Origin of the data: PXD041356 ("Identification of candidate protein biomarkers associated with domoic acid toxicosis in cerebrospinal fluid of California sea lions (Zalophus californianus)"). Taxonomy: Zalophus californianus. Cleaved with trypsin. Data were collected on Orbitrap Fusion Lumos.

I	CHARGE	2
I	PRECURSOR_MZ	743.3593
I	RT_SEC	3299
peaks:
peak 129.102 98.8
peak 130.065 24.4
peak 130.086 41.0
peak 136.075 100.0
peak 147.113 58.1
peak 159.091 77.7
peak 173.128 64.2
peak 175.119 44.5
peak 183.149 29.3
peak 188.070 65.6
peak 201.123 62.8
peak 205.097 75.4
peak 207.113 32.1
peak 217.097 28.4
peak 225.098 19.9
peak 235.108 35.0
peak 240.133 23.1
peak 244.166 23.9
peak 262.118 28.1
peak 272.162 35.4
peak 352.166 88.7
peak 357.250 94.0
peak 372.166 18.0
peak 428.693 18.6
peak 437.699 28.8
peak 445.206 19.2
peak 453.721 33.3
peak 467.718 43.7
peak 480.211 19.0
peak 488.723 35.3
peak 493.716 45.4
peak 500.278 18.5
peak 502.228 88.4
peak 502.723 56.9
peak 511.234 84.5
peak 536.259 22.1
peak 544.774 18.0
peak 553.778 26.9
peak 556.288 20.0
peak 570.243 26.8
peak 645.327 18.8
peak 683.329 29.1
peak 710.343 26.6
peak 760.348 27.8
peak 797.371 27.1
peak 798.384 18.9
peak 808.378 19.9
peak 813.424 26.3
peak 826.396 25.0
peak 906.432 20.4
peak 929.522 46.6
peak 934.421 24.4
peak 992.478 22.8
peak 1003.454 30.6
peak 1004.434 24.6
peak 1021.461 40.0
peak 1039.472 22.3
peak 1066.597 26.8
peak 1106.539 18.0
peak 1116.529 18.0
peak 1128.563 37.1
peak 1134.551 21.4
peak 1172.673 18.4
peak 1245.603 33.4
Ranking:
- FNGGGHINHSIFW - 99%
Mods: none
Calculated mass: 1484.6949 Da
Matched intensity: 34%
Cleavages seen: 8 of 12
Protein's organism: Zalophus californianus
Termini: one end was not made by the enzyme
Marked peaks:
y2: 352.17
b10-H2O++: 502.23
b10++: 511.23
immonium W: 159.09
y1: 205.10
b10-NH3++: 502.72
b9++: 467.72
b10: 1021.46
b10-H2O: 1003.45
b7: 683.33
b2: 262.12
b8: 797.37
b6: 570.24
b10-NH3: 1004.43
b9: 934.42
b11: 1134.55
a9: 906.43
b11-H2O: 1116.53